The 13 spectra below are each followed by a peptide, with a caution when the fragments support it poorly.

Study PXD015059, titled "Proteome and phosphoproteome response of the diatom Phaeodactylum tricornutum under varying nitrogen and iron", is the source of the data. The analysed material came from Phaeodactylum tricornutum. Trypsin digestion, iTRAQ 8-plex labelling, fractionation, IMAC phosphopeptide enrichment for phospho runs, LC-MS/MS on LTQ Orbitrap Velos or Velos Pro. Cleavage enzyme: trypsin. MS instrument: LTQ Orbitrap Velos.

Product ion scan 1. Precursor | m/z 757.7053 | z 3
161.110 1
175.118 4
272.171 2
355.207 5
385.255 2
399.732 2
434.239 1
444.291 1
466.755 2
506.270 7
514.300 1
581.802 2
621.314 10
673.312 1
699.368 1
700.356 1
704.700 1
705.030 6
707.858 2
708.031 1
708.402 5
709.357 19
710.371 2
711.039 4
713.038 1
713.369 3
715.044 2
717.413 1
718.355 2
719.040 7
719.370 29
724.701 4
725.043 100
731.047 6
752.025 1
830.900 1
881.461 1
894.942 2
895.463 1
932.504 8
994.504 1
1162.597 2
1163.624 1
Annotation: 175.118 = y1 | 272.171 = y2 | 385.255 = y3 | 399.732 = y6^2+ | 434.239 = y7-H3PO4^2+ | 466.755 = b5^2+ | 506.270 = y9-H3PO4^2+ | 514.300 = y4 | 581.802 = b7^2+ | 621.314 = y11-H3PO4^2+ | 725.043 = p-H3PO4^3+ | 752.025 = p-NH3^3+ | 894.942 = b13-H3PO4^2+ | 932.504 = b5 | 1162.597 = b7
Top hit: [iTRAQ8plex]-RVEQDTESGS[Phospho]QRELPR (confidence 70%); alternatively [iTRAQ8plex]-RVEQDTES[Phospho]GSQRELPR (confidence 25%)
Same sequence; the site is what is uncertain.
Protein's organism: Phaeodactylum tricornutum

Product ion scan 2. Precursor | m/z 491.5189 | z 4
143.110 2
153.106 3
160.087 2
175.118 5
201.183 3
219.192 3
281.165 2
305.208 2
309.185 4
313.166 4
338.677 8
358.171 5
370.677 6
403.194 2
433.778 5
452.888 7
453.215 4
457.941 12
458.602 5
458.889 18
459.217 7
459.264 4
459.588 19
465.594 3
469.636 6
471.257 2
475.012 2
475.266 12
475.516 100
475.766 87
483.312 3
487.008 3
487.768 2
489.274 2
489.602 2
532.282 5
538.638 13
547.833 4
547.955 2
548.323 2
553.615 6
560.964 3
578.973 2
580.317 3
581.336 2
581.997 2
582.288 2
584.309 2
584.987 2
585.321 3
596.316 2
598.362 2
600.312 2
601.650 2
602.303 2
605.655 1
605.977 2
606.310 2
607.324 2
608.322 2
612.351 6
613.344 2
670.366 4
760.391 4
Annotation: 175.118 = y1 | 281.165 = y4-CH4SO^2+ | 305.208 = whole tag | 313.166 = y4^2+ | 338.677 = y5-CH4SO^2+ | 370.677 = y5^2+ | 433.778 = b2^2+ | 475.516 = p-CH4SO^4+ | 475.766 = p-CH4SO^4+ iso1 | 483.312 = b3^2+ | 487.008 = p-H2O^4+ | 547.833 = b4^2+ | 612.351 = b5^2+
Top hit: [iTRAQ8plex]-EK[iTRAQ8plex]VEEDRFM[Oxidation]R (confidence 90%)
Mods: an iTRAQ 8-plex tag on the N-terminus, an iTRAQ 8-plex tag on K2 and oxidation on M9 | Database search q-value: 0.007 | Protein's organism: Phaeodactylum tricornutum

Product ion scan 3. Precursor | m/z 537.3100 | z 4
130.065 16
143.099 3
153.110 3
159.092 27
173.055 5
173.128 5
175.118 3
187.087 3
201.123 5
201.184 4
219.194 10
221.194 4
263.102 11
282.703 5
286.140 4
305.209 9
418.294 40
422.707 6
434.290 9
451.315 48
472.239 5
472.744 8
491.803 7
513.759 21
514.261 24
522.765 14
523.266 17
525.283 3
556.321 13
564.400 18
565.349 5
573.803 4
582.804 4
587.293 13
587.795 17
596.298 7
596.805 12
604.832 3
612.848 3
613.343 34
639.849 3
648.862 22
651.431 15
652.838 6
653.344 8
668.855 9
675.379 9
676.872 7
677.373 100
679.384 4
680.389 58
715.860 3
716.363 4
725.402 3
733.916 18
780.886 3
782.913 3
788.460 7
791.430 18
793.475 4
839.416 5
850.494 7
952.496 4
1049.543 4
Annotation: 175.118 = y1 | 263.102 = int(FD) | 286.140 = int(DLG) | 305.209 = whole tag | 418.294 = b1 | 434.290 = y4^2+ | 491.803 = y5^2+ | 556.321 = y6^2+ | 604.832 = y7-NH3^2+ | 613.343 = y7^2+ | 639.849 = y8-H2O^2+ | 648.862 = y8^2+ | 668.855 = y9-NH3^2+ | 677.373 = y9^2+ | 680.389 = b3 | 725.402 = y10-NH3^2+ | 733.916 = y10^2+ | 782.913 = y11-NH3^2+ | 791.430 = y11^2+ | 793.475 = b4 | 850.494 = b5
Top hit: [iTRAQ8plex]-LFDLGANEDFIK[iTRAQ8plex]R (confidence 99%)
Mods: an iTRAQ 8-plex tag on the N-terminus and an iTRAQ 8-plex tag on K12 | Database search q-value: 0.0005 | Protein's organism: Phaeodactylum tricornutum

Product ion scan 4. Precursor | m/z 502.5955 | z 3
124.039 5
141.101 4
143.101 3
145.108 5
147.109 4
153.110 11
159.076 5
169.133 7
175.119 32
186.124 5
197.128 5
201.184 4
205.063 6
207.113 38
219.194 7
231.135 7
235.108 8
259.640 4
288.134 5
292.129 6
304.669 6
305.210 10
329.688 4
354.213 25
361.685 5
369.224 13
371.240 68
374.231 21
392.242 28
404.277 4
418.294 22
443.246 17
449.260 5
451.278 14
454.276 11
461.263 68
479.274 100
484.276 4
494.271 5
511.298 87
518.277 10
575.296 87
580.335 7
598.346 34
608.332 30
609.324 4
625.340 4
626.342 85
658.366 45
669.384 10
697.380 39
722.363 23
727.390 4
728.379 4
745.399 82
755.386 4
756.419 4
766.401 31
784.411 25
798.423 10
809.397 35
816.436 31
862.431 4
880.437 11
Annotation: 159.076 = int(AS) | 169.133 = int(PV-CO) | 175.119 = y1 | 186.124 = y3^2+ | 197.128 = int(PV) | 205.063 = int(GM[Oxidation]) | 207.113 = int(SF-CO) | 235.108 = int(SF) | 259.640 = y4^2+ | 292.129 = int(SFG) | 305.210 = whole tag | 329.688 = y6-CH4SO^2+ | 354.213 = y3-NH3 | 361.685 = y6^2+ | 371.240 = y3 | 392.242 = b1 | 451.278 = a2 | 454.276 = y4-CH4SO | 461.263 = b2-H2O | 479.274 = b2 | 511.298 = y5-CH4SO | 518.277 = y4 | 575.296 = y5 | 598.346 = a3 | 608.332 = b3-H2O | 626.342 = b3 | 658.366 = y6-CH4SO | 669.384 = a4 | 697.380 = b4 | 722.363 = y6 | 745.399 = y7-CH4SO | 756.419 = a5 | 766.401 = b5-H2O | 784.411 = b5 | 809.397 = y7 | 816.436 = y8-CH4SO | 862.431 = y8-H2O | 880.437 = y8
Top hit: [iTRAQ8plex]-SSFASFGM[Oxidation]PVR (confidence 99%)
Mods: an iTRAQ 8-plex tag on the N-terminus and oxidation on M8 | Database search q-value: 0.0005 | Protein's organism: Phaeodactylum tricornutum

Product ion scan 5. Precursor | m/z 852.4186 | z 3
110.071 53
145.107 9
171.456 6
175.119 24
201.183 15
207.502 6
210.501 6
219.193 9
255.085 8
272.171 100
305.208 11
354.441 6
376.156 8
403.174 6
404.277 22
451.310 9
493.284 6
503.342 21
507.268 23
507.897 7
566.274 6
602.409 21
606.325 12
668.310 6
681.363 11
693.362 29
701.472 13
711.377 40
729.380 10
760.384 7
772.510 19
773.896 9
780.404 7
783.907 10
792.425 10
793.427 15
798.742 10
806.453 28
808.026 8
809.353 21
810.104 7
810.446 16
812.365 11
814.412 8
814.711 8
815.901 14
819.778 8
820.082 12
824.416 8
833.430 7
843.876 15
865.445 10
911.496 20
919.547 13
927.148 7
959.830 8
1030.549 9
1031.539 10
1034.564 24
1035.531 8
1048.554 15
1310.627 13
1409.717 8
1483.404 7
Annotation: 110.071 = imm H | 175.119 = y1 | 272.171 = y2 | 507.268 = b2 | 693.362 = b4 | 711.377 = y7-H3PO4 | 773.896 = b11^2+ | 806.453 = b5 | 809.353 = y7 | 810.446 = y8-H3PO4 | 824.416 = b12^2+ | 911.496 = y9-H3PO4 | 919.547 = b6 | 1034.564 = b7 | 1048.554 = y10-H3PO4 | 1310.627 = b9 | 1409.717 = b10
Top hit: [iTRAQ8plex]-SDVSLLDM[Oxidation]EVHTVPVSSS[Phospho]PR (confidence 75%); alternatively [iTRAQ8plex]-SDVSLLDM[Oxidation]EVHTVPVS[Phospho]SSPR (confidence 10%); alternatively [iTRAQ8plex]-SDVSLLDM[Oxidation]EVHTVPVSS[Phospho]SPR (confidence 10%)
Same sequence; the site is what is uncertain.
Protein's organism: Phaeodactylum tricornutum

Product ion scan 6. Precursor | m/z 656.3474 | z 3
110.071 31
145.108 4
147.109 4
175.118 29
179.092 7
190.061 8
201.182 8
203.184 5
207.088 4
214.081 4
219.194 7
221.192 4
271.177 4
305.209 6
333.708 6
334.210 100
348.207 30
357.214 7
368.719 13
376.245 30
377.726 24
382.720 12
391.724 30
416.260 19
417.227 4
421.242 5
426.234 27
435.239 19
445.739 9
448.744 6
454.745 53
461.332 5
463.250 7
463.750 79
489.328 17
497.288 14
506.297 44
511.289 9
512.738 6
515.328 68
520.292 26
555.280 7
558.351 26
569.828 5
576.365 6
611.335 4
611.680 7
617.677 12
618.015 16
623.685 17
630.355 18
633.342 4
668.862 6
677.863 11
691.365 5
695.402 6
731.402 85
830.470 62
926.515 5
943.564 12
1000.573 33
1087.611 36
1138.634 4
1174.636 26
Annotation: 110.071 = imm H | 175.118 = y1 | 271.177 = y2-NH3 | 305.209 = whole tag | 348.207 = b4-H3PO4^2+ | 357.214 = int(SGLV) | 376.245 = b1 | 391.724 = b5-H3PO4^2+ | 416.260 = y4 | 435.239 = b6-H3PO4^2+ | 461.332 = a2 | 463.750 = b7-H3PO4^2+ | 489.328 = b2 | 512.738 = b7^2+ | 515.328 = y5 | 520.292 = b8-H3PO4^2+ | 558.351 = b3-H3PO4 | 569.828 = b9-H3PO4^2+ | 623.685 = p-H3PO4^3+ | 630.355 = y6 | 677.863 = b11-H3PO4^2+ | 731.402 = y7 | 830.470 = y8 | 943.564 = y9 | 1000.573 = y10 | 1087.611 = y11 | 1174.636 = y12
Top hit: [iTRAQ8plex]-AIS[Phospho]HSSGLVTDVGALR (confidence 80%); alternatively [iTRAQ8plex]-AISHS[Phospho]SGLVTDVGALR (confidence 20%)
Same sequence; the site is what is uncertain.
Protein's organism: Phaeodactylum tricornutum

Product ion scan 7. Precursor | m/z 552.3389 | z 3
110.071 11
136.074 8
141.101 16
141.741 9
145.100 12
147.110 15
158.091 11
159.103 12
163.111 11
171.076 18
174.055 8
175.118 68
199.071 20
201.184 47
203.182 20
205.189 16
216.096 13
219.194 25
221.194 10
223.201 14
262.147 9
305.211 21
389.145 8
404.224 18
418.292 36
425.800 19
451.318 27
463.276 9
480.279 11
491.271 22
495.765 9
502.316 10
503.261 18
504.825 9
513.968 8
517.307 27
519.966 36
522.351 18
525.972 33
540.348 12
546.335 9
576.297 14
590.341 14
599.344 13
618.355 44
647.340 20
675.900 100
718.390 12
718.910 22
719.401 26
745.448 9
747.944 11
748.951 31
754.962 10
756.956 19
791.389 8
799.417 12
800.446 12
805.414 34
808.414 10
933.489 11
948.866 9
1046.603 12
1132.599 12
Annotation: 158.091 = y1-NH3 | 175.118 = y1 | 262.147 = y2 | 305.211 = whole tag | 418.292 = b1 | 425.800 = b2^2+ | 504.825 = b4^2+ | 540.348 = b5^2+ | 546.335 = p-H2O^3+ | 576.297 = y5 | 647.340 = y6 | 718.390 = y7 | 805.414 = y8
Top hit: [iTRAQ8plex]-LK[iTRAQ8plex]SAASLNSR (confidence 99%)
Mods: an iTRAQ 8-plex tag on the N-terminus and an iTRAQ 8-plex tag on K2 | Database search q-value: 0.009 | Protein's organism: Bos taurus

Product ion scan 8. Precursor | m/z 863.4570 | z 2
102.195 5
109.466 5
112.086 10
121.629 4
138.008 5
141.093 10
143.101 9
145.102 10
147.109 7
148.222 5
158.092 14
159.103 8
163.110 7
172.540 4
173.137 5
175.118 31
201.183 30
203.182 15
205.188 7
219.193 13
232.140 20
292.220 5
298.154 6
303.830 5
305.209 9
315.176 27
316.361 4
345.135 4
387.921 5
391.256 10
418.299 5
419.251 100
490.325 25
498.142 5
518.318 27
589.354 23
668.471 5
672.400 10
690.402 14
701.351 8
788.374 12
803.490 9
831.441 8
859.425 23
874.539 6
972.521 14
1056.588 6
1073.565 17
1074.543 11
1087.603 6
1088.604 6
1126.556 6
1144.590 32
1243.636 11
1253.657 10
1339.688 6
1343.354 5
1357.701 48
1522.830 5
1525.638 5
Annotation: 112.086 = imm R-NH3 | 158.092 = y1-NH3 | 175.118 = y1 | 232.140 = y2 | 305.209 = whole tag | 315.176 = y3-CH4SO | 391.256 = a1 | 419.251 = b1 | 490.325 = a2 | 518.318 = b2 | 589.354 = b3 | 672.400 = b4-H2O | 690.402 = b4 | 701.351 = y7-CH4SO | 803.490 = b5 | 859.425 = y9-CH4SO | 874.539 = b6 | 1087.603 = b9-H2O | 1088.604 = b9-NH3 | 1144.590 = y12-CH4SO
Top hit: [iTRAQ8plex]-NVATIASGSIEM[Oxidation]GR (confidence 99%)
Mods: an iTRAQ 8-plex tag on the N-terminus and oxidation on M12 | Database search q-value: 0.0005 | Protein's organism: Phaeodactylum tricornutum

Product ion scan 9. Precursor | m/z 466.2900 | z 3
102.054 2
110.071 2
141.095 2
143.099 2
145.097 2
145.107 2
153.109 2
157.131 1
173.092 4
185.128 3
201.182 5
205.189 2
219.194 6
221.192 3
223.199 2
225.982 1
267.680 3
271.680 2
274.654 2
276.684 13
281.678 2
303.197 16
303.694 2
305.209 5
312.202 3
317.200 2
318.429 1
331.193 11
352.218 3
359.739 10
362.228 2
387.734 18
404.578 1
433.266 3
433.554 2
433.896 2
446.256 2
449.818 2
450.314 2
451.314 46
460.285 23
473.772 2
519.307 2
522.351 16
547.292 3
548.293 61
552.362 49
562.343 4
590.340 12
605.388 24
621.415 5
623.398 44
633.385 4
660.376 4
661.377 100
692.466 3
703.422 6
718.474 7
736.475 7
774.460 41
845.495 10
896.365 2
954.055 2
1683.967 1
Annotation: 145.097 = int(AT-CO) | 157.131 = int(LA-CO) | 173.092 = int(AT) | 185.128 = int(LA) | 267.680 = y2-H2O^2+ | 276.684 = y2^2+ | 303.197 = y3-H2O^2+ | 305.209 = whole tag | 312.202 = y3^2+ | 359.739 = y4-H2O^2+ | 362.228 = b1 | 433.266 = b2 | 451.314 = y1 | 460.285 = p-H2O^3+ | 548.293 = b3 | 552.362 = y2 | 605.388 = y3-H2O | 623.398 = y3 | 633.385 = a4 | 661.377 = b4 | 718.474 = y4-H2O | 736.475 = y4 | 774.460 = b5 | 845.495 = b6
Top hit: [iTRAQ8plex]-GADLLATK[iTRAQ8plex] (confidence 99%)
Mods: an iTRAQ 8-plex tag on the N-terminus and an iTRAQ 8-plex tag on K8 | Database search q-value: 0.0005 | Protein's organism: Phaeodactylum tricornutum

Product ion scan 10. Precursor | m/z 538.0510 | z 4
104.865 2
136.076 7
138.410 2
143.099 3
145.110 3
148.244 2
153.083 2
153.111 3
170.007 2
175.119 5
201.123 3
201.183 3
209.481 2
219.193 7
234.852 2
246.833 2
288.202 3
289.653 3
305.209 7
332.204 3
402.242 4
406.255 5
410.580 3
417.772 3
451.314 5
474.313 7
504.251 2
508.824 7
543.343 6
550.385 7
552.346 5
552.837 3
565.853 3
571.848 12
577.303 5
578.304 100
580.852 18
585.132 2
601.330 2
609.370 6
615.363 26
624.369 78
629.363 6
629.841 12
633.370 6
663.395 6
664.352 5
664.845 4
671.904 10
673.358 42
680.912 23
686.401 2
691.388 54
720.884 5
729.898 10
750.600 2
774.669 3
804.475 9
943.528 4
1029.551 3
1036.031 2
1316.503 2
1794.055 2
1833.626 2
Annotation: 175.119 = y1 | 201.123 = int(LS) | 288.202 = y2 | 305.209 = whole tag | 402.242 = y3 | 406.255 = b1 | 417.772 = y4^2+ | 474.313 = y5^2+ | 508.824 = y6-H3PO4^2+ | 552.346 = y7-H3PO4^2+ | 578.304 = b3 | 580.852 = y8-H3PO4^2+ | 601.330 = y7^2+ | 624.369 = y9-H3PO4^2+ | 629.841 = y8^2+ | 663.395 = a4 | 664.352 = y9-H2O^2+ | 664.845 = y9-NH3^2+ | 673.358 = y9^2+ | 680.912 = y10-H3PO4^2+ | 691.388 = b4 | 720.884 = y10-H2O^2+ | 729.898 = y10^2+ | 804.475 = b5
Top hit: [iTRAQ8plex]-TGDILSGSS[Phospho]LK[iTRAQ8plex]NIR (confidence 90%); alternatively [iTRAQ8plex]-TGDILSGS[Phospho]SLK[iTRAQ8plex]NIR (confidence 10%)
Same sequence; the site is what is uncertain.
Mods: an iTRAQ 8-plex tag on the N-terminus, phosphorylation on S9 and an iTRAQ 8-plex tag on K11

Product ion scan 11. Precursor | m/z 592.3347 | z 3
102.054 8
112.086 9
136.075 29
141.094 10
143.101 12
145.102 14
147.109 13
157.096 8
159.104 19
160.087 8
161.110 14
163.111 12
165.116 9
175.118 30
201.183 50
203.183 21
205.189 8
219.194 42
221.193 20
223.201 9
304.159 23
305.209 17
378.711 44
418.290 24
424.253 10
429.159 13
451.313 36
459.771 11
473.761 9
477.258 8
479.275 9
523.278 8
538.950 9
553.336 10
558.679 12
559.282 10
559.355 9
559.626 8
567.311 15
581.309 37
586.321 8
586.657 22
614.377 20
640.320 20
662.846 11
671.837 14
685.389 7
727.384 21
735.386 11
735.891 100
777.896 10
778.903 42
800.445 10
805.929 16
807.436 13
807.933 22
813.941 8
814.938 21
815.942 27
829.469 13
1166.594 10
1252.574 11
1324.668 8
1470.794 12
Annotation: 102.054 = imm E | 112.086 = imm R-NH3 | 136.075 = imm Y | 305.209 = whole tag | 418.290 = b1 | 451.313 = y1 | 473.761 = b5^2+ | 581.309 = b7^2+ | 586.321 = p-H2O^3+ | 586.657 = p-NH3^3+ | 614.377 = y2 | 662.846 = b8^2+ | 800.445 = b4-NH3 | 829.469 = y4 | 1324.668 = b8
Top hit: [iTRAQ8plex]-INREESQYK[iTRAQ8plex] (confidence 95%)
Mods: an iTRAQ 8-plex tag on the N-terminus and an iTRAQ 8-plex tag on K9 | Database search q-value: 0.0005 | Protein's organism: Phaeodactylum tricornutum

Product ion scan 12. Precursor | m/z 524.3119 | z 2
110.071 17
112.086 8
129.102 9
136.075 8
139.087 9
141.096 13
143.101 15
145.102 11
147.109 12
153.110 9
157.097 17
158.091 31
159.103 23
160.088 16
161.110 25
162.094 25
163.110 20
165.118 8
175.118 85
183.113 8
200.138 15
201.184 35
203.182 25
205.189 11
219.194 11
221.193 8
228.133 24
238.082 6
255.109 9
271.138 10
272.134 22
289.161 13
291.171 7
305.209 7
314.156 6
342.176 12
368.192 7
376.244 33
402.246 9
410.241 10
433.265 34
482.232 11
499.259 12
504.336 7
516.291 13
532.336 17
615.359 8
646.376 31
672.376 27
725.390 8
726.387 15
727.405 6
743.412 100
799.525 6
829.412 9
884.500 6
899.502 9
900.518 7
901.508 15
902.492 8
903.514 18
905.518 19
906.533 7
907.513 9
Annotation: 112.086 = imm R-NH3 | 158.091 = y1-NH3 | 175.118 = y1 | 271.138 = int(GVN) | 272.134 = y2-NH3 | 289.161 = y2 | 305.209 = whole tag | 342.176 = int(NLN) | 376.244 = b1 | 402.246 = y3 | 433.265 = b2 | 499.259 = y4-NH3 | 504.336 = a3 | 516.291 = y4 | 532.336 = b3 | 615.359 = y5 | 646.376 = b4 | 672.376 = y6
Top hit: [iTRAQ8plex]-AGVNLNR (confidence 99%)
Mods: an iTRAQ 8-plex tag on the N-terminus | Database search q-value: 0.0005 | Protein's organism: Phaeodactylum tricornutum

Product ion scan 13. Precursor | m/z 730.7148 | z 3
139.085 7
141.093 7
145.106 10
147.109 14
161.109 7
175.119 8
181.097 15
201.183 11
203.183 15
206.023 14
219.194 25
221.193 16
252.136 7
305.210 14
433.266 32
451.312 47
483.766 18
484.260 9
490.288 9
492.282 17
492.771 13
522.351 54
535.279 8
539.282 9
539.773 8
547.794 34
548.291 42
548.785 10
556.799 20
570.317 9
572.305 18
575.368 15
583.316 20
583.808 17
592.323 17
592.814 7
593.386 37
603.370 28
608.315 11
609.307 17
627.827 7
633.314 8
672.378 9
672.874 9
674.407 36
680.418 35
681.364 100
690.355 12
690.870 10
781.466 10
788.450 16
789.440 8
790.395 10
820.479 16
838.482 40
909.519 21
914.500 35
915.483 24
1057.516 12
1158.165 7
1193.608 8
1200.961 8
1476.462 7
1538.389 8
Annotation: 305.210 = whole tag | 433.266 = b1 | 451.312 = y1 | 490.288 = b2 | 522.351 = y2 | 593.386 = y3 | 603.370 = b3 | 674.407 = b4 | 680.418 = y4 | 781.466 = y5 | 788.450 = b5 | 820.479 = y6-H2O | 838.482 = y6 | 909.519 = y7 | 914.500 = b7-H3PO4
Top hit: [iTRAQ8plex]-QGLANGS[Phospho]PTAAGTSAAK[iTRAQ8plex] (confidence 90%); alternatively [iTRAQ8plex]-QGLANGSPT[Phospho]AAGTSAAK[iTRAQ8plex] (confidence 10%)
Same sequence; the site is what is uncertain.
Mods: an iTRAQ 8-plex tag on the N-terminus, phosphorylation on S7 and an iTRAQ 8-plex tag on K17 | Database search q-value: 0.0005 | Protein's organism: Phaeodactylum tricornutum